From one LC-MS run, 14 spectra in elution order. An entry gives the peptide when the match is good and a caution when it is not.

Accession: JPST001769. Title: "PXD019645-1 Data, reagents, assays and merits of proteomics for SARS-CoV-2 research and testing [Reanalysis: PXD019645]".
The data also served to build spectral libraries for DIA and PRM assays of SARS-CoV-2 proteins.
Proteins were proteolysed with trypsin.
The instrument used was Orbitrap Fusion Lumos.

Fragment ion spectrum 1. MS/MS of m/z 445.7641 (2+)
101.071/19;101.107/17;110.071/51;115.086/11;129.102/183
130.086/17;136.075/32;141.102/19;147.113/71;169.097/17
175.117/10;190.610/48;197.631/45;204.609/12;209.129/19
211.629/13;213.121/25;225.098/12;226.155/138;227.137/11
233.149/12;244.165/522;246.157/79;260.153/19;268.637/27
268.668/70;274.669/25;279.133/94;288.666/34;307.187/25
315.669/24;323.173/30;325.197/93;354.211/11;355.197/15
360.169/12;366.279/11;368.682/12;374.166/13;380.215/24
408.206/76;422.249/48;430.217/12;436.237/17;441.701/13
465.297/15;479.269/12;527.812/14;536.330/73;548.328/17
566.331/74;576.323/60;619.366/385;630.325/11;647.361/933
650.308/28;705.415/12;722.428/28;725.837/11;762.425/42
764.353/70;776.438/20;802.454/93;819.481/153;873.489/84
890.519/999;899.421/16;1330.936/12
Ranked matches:
- APRPPQPK [near certain]
Theoretical neutral mass: 889.5134 Da
What each peak is: 101.07 = imm. Q | 101.11 = imm. K | 129.10 = y1-H2O | 130.09 = y1-NH3 | 141.10 = a2 | 147.11 = y1 | 169.10 = b2 | 211.63 = b4++ | 226.16 = y2-H2O | 227.14 = y2-NH3 | 244.17 = y2 | 260.15 = b5++ | 307.19 = b3-H2O | 315.67 = b6-NH3++ | 323.17 = internal PPQ | 325.20 = b3 | 354.21 = y3-H2O | 355.20 = y3-NH3 | 422.25 = b4 | 479.27 = internal RPPQ | 566.33 = y5 | 576.32 = internal PRPPQ | 619.37 = a6 | 647.36 = b6 | 722.43 = y6 | 802.45 = y7-NH3 | 819.48 = y7 | 890.52 = p

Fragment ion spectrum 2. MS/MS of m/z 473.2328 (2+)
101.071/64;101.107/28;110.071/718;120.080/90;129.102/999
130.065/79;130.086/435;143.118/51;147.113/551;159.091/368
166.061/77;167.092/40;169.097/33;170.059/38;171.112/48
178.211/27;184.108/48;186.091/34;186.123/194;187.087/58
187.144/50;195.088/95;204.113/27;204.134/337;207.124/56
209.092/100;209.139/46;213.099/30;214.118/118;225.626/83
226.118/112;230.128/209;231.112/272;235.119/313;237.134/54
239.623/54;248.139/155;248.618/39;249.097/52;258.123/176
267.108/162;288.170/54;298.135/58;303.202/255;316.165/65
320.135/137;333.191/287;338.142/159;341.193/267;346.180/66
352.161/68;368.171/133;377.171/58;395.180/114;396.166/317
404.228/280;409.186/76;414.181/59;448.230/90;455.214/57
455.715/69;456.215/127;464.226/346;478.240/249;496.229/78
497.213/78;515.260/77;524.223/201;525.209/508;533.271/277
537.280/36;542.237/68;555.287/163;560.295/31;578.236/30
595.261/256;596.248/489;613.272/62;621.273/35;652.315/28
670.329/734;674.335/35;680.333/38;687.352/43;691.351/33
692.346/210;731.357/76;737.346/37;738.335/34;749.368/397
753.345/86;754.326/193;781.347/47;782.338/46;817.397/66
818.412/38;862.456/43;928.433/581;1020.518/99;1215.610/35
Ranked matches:
- QFHEAWK [near certain]
Theoretical neutral mass: 944.4505 Da
What each peak is: 101.07 = a1 | 101.11 = imm. K | 110.07 = imm. H | 120.08 = imm. F | 129.10 = y1-H2O | 130.09 = y1-NH3 | 147.11 = y1 | 159.09 = imm. W | 248.14 = a2 | 249.10 = internal HE-H2O | 258.12 = b2-H2O | 267.11 = internal HE | 298.14 = b5-H2O++ | 316.17 = y2-NH3 | 320.14 = internal HEA-H2O | 333.19 = y2 | 338.14 = internal HEA | 395.18 = b3-H2O | 396.17 = b3-NH3 | 404.23 = y3 | 464.23 = p-H2O++ | 515.26 = y4-H2O | 524.22 = b4-H2O | 525.21 = b4-NH3 | 533.27 = y4 | 542.24 = b4 | 595.26 = b5-H2O | 596.25 = b5-NH3 | 613.27 = b5 | 652.32 = y5-H2O | 670.33 = y5 | 781.35 = b6-H2O | 817.40 = y6

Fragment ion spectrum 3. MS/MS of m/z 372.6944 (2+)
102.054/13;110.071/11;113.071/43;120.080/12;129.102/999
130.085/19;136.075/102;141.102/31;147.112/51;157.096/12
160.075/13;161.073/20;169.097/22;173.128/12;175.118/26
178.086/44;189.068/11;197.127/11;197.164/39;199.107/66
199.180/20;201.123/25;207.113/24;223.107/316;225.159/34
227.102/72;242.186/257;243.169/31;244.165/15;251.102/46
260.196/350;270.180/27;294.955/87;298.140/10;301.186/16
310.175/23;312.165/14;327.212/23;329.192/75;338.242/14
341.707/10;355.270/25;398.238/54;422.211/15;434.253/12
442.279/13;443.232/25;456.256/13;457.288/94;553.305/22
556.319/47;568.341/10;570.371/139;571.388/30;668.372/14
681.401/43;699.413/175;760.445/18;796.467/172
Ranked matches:
- GMINPGR [likely]
- GMLNPGR [long shot]
Leucine and isoleucine cannot be told apart here.
What each peak is (best match): 161.07 = a2 | 175.12 = y1 | 189.07 = b2 | 312.17 = y3-NH3 | 329.19 = y3 | 443.23 = y4 | 556.32 = y5

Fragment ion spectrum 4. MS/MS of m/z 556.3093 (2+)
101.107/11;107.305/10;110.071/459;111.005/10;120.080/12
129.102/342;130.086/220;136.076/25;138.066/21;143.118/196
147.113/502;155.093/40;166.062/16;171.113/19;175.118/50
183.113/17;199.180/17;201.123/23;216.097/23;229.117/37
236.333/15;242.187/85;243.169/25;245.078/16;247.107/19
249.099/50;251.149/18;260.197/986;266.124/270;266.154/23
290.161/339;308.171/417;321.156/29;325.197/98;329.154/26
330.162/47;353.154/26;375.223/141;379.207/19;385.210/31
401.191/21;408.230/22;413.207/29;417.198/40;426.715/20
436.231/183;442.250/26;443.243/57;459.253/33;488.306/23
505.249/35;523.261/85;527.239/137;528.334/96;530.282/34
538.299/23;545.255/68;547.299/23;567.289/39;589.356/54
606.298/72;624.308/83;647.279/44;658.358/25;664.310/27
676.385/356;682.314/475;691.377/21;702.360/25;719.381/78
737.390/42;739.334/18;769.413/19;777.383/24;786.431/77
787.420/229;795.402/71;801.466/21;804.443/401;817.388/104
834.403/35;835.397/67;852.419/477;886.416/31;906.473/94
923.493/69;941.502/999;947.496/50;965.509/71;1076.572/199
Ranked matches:
- GIHQSTIDLK [near certain]
Theoretical neutral mass: 1110.6033 Da
What each peak is: 101.11 = imm. K | 110.07 = imm. H | 129.10 = y1-H2O | 130.09 = y1-NH3 | 143.12 = a2 | 147.11 = y1 | 171.11 = b2 | 201.12 = internal ID-CO | 216.10 = internal QS | 229.12 = internal ID | 242.19 = y2-H2O | 243.17 = y2-NH3 | 251.15 = internal IH | 260.20 = y2 | 266.12 = internal HQ | 290.16 = b3-H2O | 308.17 = b3 | 353.15 = internal HQS | 375.22 = y3 | 379.21 = internal IHQ | 417.20 = internal STID | 426.72 = b8++ | 436.23 = b4 | 488.31 = y4 | 505.25 = b5-H2O | 523.26 = b5 | 547.30 = p-H2O++ | 589.36 = y5 | 606.30 = b6-H2O | 624.31 = b6 | 676.39 = y6 | 719.38 = b7-H2O | 737.39 = b7 | 786.43 = y7-H2O | 787.42 = y7-NH3 | 804.44 = y7 | 834.40 = b8-H2O | 835.40 = b8-NH3 | 852.42 = b8 | 923.49 = y8-H2O | 941.50 = y8 | 947.50 = b9-H2O | 965.51 = b9

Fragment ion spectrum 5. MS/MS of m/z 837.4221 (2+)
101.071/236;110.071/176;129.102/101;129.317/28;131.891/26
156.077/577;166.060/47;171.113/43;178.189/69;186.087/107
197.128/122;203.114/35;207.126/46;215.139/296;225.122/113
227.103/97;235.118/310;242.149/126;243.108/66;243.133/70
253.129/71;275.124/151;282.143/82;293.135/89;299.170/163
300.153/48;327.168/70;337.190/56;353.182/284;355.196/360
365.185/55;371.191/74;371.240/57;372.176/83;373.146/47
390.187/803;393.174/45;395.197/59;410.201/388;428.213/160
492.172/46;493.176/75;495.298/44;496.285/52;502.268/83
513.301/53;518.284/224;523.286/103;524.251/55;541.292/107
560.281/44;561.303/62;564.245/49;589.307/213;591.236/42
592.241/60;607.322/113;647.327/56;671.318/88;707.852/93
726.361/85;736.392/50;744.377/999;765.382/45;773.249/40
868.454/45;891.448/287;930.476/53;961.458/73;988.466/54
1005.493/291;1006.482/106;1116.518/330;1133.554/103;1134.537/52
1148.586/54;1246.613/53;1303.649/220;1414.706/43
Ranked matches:
- ELQGLQNFPEKPHH [near certain]
Theoretical neutral mass: 1672.8322 Da
What each peak is: 101.07 = imm. Q | 110.07 = imm. H | 156.08 = y1 | 171.11 = internal GL | 186.09 = internal QG | 215.14 = a2 | 225.12 = b2-H2O | 227.10 = internal PE | 235.12 = internal PH | 242.15 = internal LQ | 243.11 = internal QN | 243.13 = b2 | 275.12 = y2-H2O | 293.14 = y2 | 299.17 = internal LQG | 353.18 = b3-H2O | 355.20 = internal PEK | 371.19 = b3 | 372.18 = y3-H2O | 390.19 = y3 | 410.20 = b4-H2O | 428.21 = b4 | 502.27 = internal FPEK | 513.30 = a5 | 518.28 = y4 | 523.29 = b5-H2O | 541.29 = b5 | 589.31 = internal PEKPH | 647.33 = y5 | 707.85 = y12-NH3++ | 726.36 = y6-H2O | 744.38 = y6 | 765.38 = b7-H2O | 891.45 = y7 | 930.48 = b8 | 988.47 = y8-NH3 | 1005.49 = y8 | 1116.52 = y9-NH3 | 1133.55 = y9 | 1246.61 = y10 | 1303.65 = y11 | 1414.71 = y12-NH3

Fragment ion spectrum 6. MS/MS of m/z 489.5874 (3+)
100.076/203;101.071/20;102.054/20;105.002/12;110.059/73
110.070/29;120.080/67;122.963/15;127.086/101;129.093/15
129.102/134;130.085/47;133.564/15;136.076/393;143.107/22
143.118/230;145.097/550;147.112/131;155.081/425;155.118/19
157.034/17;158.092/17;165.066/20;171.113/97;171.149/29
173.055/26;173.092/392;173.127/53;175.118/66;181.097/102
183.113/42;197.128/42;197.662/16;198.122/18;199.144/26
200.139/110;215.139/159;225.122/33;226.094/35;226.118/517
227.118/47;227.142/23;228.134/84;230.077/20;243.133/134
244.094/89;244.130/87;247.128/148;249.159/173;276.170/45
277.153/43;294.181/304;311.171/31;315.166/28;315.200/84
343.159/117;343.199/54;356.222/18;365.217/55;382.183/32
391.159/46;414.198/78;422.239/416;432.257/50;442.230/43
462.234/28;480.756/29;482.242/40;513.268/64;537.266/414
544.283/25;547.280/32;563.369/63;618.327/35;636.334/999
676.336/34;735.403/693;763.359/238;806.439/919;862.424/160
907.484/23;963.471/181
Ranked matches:
- YLNLTVSEDKER [very likely]
Theoretical neutral mass: 1465.7413 Da
What each peak is: 102.05 = imm. E | 136.08 = imm. Y | 158.09 = y1-NH3 | 175.12 = y1 | 249.16 = a2 | 277.15 = b2 | 382.18 = y6++ | 432.26 = y3 | 482.24 = y8++ | 547.28 = y4 | 676.34 = y5 | 763.36 = y6 | 862.42 = y7 | 963.47 = y8

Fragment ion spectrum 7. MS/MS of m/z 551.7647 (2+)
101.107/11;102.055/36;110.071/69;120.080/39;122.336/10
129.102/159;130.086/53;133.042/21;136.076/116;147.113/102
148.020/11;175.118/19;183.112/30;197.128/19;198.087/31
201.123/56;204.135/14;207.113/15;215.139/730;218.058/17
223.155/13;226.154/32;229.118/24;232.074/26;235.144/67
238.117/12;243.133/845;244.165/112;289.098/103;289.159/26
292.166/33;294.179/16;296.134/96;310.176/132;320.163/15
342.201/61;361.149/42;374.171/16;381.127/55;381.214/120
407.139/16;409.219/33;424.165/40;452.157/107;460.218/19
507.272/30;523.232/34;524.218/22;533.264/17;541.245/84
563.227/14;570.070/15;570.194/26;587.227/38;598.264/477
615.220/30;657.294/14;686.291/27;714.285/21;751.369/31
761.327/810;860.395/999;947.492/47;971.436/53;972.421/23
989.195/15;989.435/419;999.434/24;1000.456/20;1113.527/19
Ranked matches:
- IEVYGC[+57.0215]AYK [near certain]
Theoretical neutral mass: 1101.5165 Da
What each peak is: 101.11 = imm. K | 102.06 = imm. E | 129.10 = y1-H2O | 130.09 = y1-NH3 | 133.04 = imm. C(cam) | 136.08 = imm. Y | 147.11 = y1 | 201.12 = internal EV-CO | 215.14 = a2 | 218.06 = internal GC[+57.0215] | 229.12 = internal EV | 232.07 = internal C[+57.0215]A | 243.13 = b2 | 289.10 = internal GC[+57.0215]A | 292.17 = y2-H2O | 310.18 = y2 | 320.16 = internal VYG | 342.20 = b3 | 381.21 = y3 | 452.16 = internal YGC[+57.0215]A | 523.23 = y4-H2O | 524.22 = y4-NH3 | 541.25 = y4 | 598.26 = y5 | 761.33 = y6 | 860.40 = y7 | 971.44 = y8-H2O | 989.44 = y8

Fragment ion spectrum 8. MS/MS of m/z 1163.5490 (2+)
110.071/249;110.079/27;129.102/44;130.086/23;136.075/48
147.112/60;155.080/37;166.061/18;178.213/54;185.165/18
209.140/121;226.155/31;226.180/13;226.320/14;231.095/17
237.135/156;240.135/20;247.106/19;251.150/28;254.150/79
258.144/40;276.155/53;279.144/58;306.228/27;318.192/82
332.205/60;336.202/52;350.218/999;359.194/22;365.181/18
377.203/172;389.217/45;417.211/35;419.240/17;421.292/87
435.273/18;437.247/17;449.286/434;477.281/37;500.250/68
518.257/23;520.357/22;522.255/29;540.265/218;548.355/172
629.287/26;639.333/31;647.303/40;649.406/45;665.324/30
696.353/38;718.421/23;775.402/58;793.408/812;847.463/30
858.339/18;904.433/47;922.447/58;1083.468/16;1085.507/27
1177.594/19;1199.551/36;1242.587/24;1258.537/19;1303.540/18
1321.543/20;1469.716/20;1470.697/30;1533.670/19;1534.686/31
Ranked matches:
- VIHVVTSEM[+15.9949]DNYEPGVYTEK [near certain]
Theoretical neutral mass: 2325.0835 Da
What each peak is: 110.07 = imm. H | 129.10 = y1-H2O | 130.09 = y1-NH3 | 136.08 = imm. Y | 147.11 = y1 | 155.08 = internal PG | 185.17 = a2 | 209.14 = internal HV-CO | 231.10 = internal TE | 237.14 = internal HV | 251.15 = internal IH | 254.15 = internal PGV | 258.14 = y2-H2O | 276.16 = y2 | 332.21 = b3-H2O | 336.20 = internal HVV | 350.22 = b3 | 359.19 = y3-H2O | 377.20 = y3 | 417.21 = internal PGVY | 421.29 = a4 | 437.25 = internal HVVT | 449.29 = b4 | 518.26 = internal PGVYT | 520.36 = a5 | 522.26 = y4-H2O | 540.27 = y4 | 548.36 = b5 | 639.33 = y5 | 647.30 = internal PGVYTE | 649.41 = b6 | 696.35 = y6 | 718.42 = b7-H2O | 775.40 = y7-H2O | 793.41 = y7 | 847.46 = b8-H2O | 904.43 = y8-H2O | 922.45 = y8 | 1085.51 = y9 | 1199.55 = y10 | 1533.67 = b13 | 1534.69 = b13 13C

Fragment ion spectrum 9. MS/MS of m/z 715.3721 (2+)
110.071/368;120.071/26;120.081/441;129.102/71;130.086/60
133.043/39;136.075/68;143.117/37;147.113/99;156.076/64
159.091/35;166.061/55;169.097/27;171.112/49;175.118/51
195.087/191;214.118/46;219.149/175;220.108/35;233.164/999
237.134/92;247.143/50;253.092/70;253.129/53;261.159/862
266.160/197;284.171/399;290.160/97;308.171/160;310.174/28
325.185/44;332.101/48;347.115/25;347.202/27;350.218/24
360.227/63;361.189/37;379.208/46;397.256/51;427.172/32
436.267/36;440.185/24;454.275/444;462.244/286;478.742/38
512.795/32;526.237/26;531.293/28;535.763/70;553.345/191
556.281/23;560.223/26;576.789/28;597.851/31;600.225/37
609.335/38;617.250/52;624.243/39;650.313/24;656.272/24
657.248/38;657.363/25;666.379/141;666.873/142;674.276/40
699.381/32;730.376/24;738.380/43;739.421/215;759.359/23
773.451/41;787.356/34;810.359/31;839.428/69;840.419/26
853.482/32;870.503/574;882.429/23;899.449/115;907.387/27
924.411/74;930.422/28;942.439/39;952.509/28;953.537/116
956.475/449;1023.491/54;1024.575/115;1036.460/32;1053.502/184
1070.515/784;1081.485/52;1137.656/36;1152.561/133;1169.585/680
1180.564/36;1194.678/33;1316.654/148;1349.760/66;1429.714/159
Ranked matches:
- IFVNGC[+57.0215]WVGIHK [near certain]
Theoretical neutral mass: 1428.7336 Da
What each peak is: 110.07 = imm. H | 120.08 = imm. F | 129.10 = y1-H2O | 130.09 = y1-NH3 | 133.04 = imm. C(cam) | 143.12 = internal GI-CO | 147.11 = y1 | 159.09 = imm. W | 171.11 = internal GI | 214.12 = internal VN | 219.15 = internal FV-CO | 233.16 = a2 | 247.14 = internal FV | 261.16 = b2 | 266.16 = y2-H2O | 284.17 = y2 | 308.17 = internal GIH | 332.10 = internal NGC[+57.0215] | 347.12 = internal C[+57.0215]W | 360.23 = b3 | 361.19 = internal FVN | 397.26 = y3 | 436.27 = y4-H2O | 454.28 = y4 | 478.74 = y8++ | 531.29 = b5 | 535.76 = y9++ | 553.35 = y5 | 576.79 = y10-NH3++ | 650.31 = y11-NH3++ | 739.42 = y6 | 882.43 = y7-NH3 | 899.45 = y7 | 956.48 = y8 | 1070.52 = y9 | 1152.56 = y10-NH3 | 1169.59 = y10 | 1316.65 = y11

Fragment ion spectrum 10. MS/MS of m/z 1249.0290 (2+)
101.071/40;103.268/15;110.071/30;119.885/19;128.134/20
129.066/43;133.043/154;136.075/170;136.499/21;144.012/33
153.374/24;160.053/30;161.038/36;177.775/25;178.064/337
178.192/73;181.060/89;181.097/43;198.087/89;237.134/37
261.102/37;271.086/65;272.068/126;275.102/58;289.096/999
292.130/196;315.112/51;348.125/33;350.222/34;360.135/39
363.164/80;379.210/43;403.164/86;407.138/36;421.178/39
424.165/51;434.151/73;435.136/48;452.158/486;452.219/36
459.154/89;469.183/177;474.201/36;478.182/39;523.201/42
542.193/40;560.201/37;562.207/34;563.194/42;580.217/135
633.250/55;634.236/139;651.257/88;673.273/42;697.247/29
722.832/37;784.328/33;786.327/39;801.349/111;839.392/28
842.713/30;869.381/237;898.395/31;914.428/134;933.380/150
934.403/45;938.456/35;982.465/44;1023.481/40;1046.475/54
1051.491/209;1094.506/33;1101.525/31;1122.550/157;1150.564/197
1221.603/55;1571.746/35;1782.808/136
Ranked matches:
- C[+57.0215]QYQAPDMDTLQIHVM[+15.9949]EC[+57.0215]IE [very likely]
Theoretical neutral mass: 2496.0430 Da
What each peak is: 101.07 = imm. Q | 110.07 = imm. H | 133.04 = a1 | 136.08 = imm. Y | 237.13 = internal HV | 261.10 = a2 | 271.09 = b2-H2O | 272.07 = b2-NH3 | 289.10 = b2 | 292.13 = internal QY | 348.13 = internal MDT | 363.16 = internal YQA | 379.21 = internal QIH | 403.16 = y3-H2O | 421.18 = y3 | 424.17 = a3 | 434.15 = b3-H2O | 435.14 = b3-NH3 | 452.16 = b3 | 459.15 = internal PDMD | 560.20 = internal PDMDT | 562.21 = b4-H2O | 563.19 = b4-NH3 | 580.22 = b4 | 633.25 = b5-H2O | 634.24 = b5-NH3 | 651.26 = b5 | 697.25 = y5 | 869.38 = y7-CH4SO | 933.38 = y7 | 982.47 = y8-CH4SO | 1046.48 = y8 | 1782.81 = b15-H2O

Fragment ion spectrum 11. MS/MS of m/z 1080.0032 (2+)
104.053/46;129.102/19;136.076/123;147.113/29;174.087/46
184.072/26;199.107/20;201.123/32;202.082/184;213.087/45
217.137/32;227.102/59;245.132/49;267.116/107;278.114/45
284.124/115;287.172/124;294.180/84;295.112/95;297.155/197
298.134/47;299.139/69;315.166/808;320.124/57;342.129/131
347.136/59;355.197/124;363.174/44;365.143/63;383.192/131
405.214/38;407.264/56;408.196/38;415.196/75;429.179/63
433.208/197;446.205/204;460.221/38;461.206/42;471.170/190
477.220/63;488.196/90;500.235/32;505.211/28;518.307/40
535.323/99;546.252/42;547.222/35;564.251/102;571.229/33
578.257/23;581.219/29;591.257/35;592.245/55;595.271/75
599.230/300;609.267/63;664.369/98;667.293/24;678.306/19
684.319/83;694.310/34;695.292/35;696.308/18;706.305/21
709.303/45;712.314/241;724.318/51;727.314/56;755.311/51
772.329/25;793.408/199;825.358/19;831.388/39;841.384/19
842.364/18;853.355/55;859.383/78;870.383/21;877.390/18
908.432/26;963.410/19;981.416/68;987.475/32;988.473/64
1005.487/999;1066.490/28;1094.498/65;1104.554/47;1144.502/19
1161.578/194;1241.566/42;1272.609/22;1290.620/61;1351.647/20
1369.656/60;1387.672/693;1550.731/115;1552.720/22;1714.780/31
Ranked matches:
- NSLMYYPEGVPDEEQLFK [near certain]
Theoretical neutral mass: 2157.9929 Da
What each peak is: 104.05 = imm. M | 129.10 = y1-H2O | 136.08 = imm. Y | 147.11 = y1 | 174.09 = a2 | 184.07 = b2-H2O | 199.11 = internal PE-CO | 201.12 = internal SL | 202.08 = b2 | 213.09 = internal PD | 217.14 = internal LM-CO | 227.10 = internal PE | 245.13 = internal LM | 267.12 = internal MY-CO | 284.12 = internal PEG | 287.17 = a3 | 294.18 = y2 | 295.11 = internal MY | 297.16 = b3-H2O | 315.17 = b3 | 342.13 = internal PDE | 383.19 = internal PEGV | 407.26 = y3 | 408.20 = internal LMY | 429.18 = b4-NH3 | 446.21 = b4 | 471.17 = internal PDEE | 500.24 = internal EEQL | 535.32 = y4 | 591.26 = b5-H2O | 592.25 = b5-NH3 | 595.27 = internal PEGVPD | 599.23 = internal PDEEQ | 609.27 = b5 | 664.37 = y5 | 712.31 = internal PDEEQL | 755.31 = b6-NH3 | 772.33 = b6 | 793.41 = y6 | 908.43 = y7 | 987.48 = y8-H2O | 1005.49 = y8 | 1104.55 = y9 | 1161.58 = y10 | 1272.61 = y11-H2O | 1290.62 = y11 | 1369.66 = y12-H2O | 1387.67 = y12 | 1550.73 = y13

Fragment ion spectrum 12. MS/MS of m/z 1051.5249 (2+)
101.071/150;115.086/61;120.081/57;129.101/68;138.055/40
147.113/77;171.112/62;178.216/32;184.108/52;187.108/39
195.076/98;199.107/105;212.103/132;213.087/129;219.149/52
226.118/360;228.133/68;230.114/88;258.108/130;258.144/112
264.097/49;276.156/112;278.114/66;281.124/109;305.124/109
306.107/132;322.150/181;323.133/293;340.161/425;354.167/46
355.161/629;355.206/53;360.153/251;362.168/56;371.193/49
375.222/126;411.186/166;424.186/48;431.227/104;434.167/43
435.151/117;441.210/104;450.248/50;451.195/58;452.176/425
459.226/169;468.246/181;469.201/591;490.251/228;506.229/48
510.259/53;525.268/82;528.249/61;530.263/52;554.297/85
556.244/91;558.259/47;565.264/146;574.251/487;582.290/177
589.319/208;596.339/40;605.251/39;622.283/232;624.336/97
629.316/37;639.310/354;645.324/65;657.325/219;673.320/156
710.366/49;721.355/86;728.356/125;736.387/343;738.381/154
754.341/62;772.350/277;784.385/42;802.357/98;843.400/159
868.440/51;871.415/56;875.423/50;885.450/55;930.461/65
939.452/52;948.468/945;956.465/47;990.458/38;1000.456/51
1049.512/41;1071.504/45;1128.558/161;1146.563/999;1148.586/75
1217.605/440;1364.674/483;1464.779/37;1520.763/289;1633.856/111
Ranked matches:
- NPQELGVFAPTPDFVDVEK [near certain]
Theoretical neutral mass: 2101.0368 Da
What each peak is: 101.07 = imm. Q | 120.08 = imm. F | 129.10 = y1-H2O | 147.11 = y1 | 171.11 = internal LG | 184.11 = a2 | 195.08 = b2-NH3 | 199.11 = internal PT | 212.10 = b2 | 213.09 = internal PD | 226.12 = internal PQ | 230.11 = internal QE-CO | 258.11 = internal QE | 258.14 = y2-H2O | 276.16 = y2 | 322.15 = b3-H2O | 323.13 = b3-NH3 | 340.16 = b3 | 355.16 = internal PQE | 360.15 = internal PDF | 371.19 = internal QEL | 375.22 = y3 | 411.19 = internal PTPD | 441.21 = a4 | 451.20 = b4-H2O | 452.18 = b4-NH3 | 459.23 = internal PDFV | 468.25 = internal PQEL | 469.20 = b4 | 490.25 = y4 | 525.27 = y9++ | 554.30 = a5 | 558.26 = internal PTPDF | 565.26 = b5-NH3 | 574.25 = internal PDFVD | 582.29 = b5 | 589.32 = y5 | 622.28 = b6-NH3 | 624.34 = internal PQELGV | 639.31 = b6 | 657.33 = internal PTPDFV | 673.32 = internal PDFVDV | 721.36 = b7-NH3 | 736.39 = y6 | 738.38 = b7 | 885.45 = b8 | 930.46 = y8-H2O | 939.45 = b9-NH3 | 948.47 = y8 | 1049.51 = y9 | 1128.56 = y10-H2O | 1146.56 = y10 | 1217.61 = y11 | 1364.67 = y12 | 1520.76 = y14 | 1633.86 = y15

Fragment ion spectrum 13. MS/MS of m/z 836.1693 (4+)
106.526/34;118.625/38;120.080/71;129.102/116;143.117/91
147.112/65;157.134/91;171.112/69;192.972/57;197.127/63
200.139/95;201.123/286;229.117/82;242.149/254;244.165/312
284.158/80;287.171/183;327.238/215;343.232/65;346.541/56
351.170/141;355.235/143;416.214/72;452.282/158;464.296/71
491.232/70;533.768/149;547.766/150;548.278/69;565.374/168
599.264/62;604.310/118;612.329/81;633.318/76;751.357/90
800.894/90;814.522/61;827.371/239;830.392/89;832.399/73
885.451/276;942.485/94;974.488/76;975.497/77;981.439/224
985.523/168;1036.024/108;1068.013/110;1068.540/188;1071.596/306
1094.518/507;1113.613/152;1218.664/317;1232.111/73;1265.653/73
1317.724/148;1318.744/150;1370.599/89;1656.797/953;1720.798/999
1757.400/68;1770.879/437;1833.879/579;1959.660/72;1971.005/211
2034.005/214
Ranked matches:
- DISM[+15.9949]NHLPGLLTSLLGLRPEC[+57.0215]EQSALEGM[+15.9949]K [very likely]
Theoretical neutral mass: 3340.6465 Da
What each peak is: 129.10 = y1-H2O | 147.11 = y1 | 201.12 = a2 | 229.12 = b2 | 287.17 = y3-CH4SO | 351.17 = y3 | 416.21 = y4-CH4SO | 491.23 = b9++ | 547.77 = b10++ | 604.31 = b11++ | 751.36 = y7 | 827.37 = b7 | 832.40 = y14++ | 981.44 = b9 | 1036.02 = y19-CH4SO++ | 1068.01 = y19++ | 1094.52 = b10 | 1232.11 = b22++ | 1656.80 = y15-CH4SO | 1720.80 = y15 | 1833.88 = y16 | 2034.01 = y18

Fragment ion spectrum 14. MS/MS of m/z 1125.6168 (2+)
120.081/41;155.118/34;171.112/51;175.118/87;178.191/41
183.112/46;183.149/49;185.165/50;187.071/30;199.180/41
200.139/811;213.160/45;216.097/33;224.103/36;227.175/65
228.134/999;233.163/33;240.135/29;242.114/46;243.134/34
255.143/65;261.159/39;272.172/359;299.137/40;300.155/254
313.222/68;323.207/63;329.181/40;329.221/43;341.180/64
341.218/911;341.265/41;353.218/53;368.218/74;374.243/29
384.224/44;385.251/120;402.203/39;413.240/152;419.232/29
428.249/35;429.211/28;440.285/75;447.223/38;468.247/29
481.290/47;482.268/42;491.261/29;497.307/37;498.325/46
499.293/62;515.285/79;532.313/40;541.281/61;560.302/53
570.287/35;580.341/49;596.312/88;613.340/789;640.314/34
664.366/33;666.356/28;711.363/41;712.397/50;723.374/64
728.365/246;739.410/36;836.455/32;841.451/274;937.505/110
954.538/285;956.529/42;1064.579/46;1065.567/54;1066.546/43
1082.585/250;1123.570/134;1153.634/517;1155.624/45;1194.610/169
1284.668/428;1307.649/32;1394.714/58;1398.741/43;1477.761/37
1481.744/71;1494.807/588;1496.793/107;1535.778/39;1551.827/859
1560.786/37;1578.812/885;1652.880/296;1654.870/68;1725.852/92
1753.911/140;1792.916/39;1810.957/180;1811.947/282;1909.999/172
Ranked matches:
- NILVGTTGPIMAQLLDNNLPR [near certain]
Theoretical neutral mass: 2249.2202 Da
What each peak is: 175.12 = y1 | 185.17 = internal LV-CO | 199.18 = internal IL-CO | 200.14 = a2 | 213.16 = internal LV | 227.18 = internal IL | 228.13 = b2 | 255.14 = y2-NH3 | 272.17 = y2 | 313.22 = a3 | 323.21 = b3-H2O | 341.22 = b3 | 385.25 = y3 | 440.29 = b4 | 481.29 = y4-H2O | 482.27 = y4-NH3 | 497.31 = b5 | 499.29 = y4 | 541.28 = internal PIMAQ | 580.34 = b6-H2O | 596.31 = y5-NH3 | 613.34 = y5 | 728.37 = y6 | 836.46 = b9-NH3 | 841.45 = y7 | 937.51 = y8-NH3 | 954.54 = y8 | 1064.58 = y9-H2O | 1065.57 = y9-NH3 | 1082.59 = y9 | 1153.63 = y10 | 1284.67 = y11 | 1477.76 = y13-NH3 | 1494.81 = y13 | 1551.83 = y14 | 1652.88 = y15 | 1753.91 = y16 | 1792.92 = y17-H2O | 1810.96 = y17 | 1811.95 = y17 13C | 1910.00 = y18